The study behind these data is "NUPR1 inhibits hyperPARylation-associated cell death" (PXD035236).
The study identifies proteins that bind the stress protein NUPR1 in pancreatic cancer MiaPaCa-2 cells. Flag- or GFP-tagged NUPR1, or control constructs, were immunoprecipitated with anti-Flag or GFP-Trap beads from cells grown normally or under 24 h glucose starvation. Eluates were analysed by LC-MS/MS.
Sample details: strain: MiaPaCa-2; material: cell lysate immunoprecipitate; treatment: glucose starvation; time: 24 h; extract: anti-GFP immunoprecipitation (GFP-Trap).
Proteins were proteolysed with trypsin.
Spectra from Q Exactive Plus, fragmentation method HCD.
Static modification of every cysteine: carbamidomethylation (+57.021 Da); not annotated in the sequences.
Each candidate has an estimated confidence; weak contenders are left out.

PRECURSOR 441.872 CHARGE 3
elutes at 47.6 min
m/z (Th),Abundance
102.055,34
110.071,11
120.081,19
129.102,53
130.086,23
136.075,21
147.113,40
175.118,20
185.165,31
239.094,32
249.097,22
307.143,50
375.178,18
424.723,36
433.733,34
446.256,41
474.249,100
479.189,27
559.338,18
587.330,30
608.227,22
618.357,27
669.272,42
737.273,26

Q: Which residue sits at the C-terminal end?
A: K, that is, lysine.

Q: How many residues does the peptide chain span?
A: It has 11 residues.

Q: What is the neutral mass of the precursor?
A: In daltons, 1322.594, from (m/z − 1.00728) × 3.

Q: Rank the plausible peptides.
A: RMSVIEEGDCK
Confidence in the match: firm, 99%

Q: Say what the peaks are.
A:
E immonium: 102.06
y1-H2O: 129.10
y1-NH3: 130.09
y1: 147.11
y2: 307.14
b3: 375.18
b4: 474.25
y4: 479.19
a5: 559.34
b5: 587.33
y5: 608.23
y6: 737.27

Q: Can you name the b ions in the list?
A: b3, b4 and b5.

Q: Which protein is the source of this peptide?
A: Glycogen phosphorylase, brain form (PYGB, P11216), residues 428 to 438.

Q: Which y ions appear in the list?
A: y1, y2, y4, y5 and y6.

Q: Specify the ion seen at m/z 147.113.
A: m/z 147.113 is labelled y1, which refers to the last residue (K), charge 1+.